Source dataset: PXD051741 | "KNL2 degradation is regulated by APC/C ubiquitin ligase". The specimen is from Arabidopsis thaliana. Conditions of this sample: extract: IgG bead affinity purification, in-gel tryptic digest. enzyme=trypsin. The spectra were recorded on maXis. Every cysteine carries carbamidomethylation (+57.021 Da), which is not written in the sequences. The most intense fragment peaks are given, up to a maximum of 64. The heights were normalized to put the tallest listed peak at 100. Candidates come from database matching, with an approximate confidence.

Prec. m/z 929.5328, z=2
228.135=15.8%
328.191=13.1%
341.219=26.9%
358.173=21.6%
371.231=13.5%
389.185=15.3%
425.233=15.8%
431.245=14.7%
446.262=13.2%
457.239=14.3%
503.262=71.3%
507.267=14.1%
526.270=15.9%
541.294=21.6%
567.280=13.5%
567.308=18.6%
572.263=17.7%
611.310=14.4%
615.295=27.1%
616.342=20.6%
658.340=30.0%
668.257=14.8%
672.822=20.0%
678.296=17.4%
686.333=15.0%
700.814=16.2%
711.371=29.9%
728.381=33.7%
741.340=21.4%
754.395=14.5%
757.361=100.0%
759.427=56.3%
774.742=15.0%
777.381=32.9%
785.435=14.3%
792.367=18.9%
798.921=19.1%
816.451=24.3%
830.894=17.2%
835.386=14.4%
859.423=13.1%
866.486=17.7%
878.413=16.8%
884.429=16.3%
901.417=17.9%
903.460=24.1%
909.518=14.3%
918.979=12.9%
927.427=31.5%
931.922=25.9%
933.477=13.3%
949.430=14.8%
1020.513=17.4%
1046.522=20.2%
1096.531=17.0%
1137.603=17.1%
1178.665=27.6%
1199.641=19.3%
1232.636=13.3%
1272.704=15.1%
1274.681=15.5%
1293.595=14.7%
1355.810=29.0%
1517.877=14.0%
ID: LLNPELAIQHILPCVK 0.30; ILNPEIAIQHILPCVK 0.30; ILNPELAIQHILPCVK 0.30
Labelled peaks under the best match: 503.262 -> y4; 759.427 -> y13++; 1355.810 -> b12; 1178.665 -> y10; 341.219 -> b3; 816.451 -> y14++; 616.342 -> y5; 567.308 -> b5; 866.486 -> y7; 389.185 -> y3-NH3; 1517.877 -> y13